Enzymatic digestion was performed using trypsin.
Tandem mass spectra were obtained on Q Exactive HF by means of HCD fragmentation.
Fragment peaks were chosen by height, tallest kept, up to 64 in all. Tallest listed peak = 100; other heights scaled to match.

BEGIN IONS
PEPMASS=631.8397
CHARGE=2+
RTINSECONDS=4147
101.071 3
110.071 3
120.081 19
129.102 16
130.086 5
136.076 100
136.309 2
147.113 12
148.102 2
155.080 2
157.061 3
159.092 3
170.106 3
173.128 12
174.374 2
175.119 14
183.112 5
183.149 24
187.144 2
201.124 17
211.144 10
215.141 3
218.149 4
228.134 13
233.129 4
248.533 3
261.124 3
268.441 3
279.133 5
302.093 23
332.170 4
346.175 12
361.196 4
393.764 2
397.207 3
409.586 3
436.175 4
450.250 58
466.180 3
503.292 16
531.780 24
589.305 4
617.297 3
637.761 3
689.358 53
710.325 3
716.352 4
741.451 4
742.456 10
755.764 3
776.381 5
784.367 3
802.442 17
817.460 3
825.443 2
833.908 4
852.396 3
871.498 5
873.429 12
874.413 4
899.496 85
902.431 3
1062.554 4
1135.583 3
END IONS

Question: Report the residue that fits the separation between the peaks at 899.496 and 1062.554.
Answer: The gap amounts to 163.058; the matching residue is tyrosine (Y) at residue mass 163.063.

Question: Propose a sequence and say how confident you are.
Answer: LSYPIGEGTGLR
Estimated probability: 99%

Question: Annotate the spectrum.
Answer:
136.076	Y immonium
173.128	a2
175.119	y1
183.112	b2-H2O
183.149	internal PI-CO
201.124	b2
211.144	internal PI
233.129	internal YP-CO
261.124	internal YP
346.175	b3-H2O
397.207	internal PIGE
450.250	y9++
503.292	y5
531.780	y10++
689.358	y7
802.442	y8
899.496	y9
1062.554	y10

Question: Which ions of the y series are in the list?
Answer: y1, y5, y7, y8, y9 and y10.

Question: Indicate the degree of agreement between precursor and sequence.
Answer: The deviation from the calculated m/z of 631.8406 is -1.4 ppm.

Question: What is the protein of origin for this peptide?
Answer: VOC domain-containing protein (BSQ49_11670, A0A3S6QRQ0, Liquorilactobacillus hordei), residues 66 to 77.

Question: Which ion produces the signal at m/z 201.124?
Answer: Peak at m/z 201.124, assigned b2: the first 2 residues (LS), charge 1+.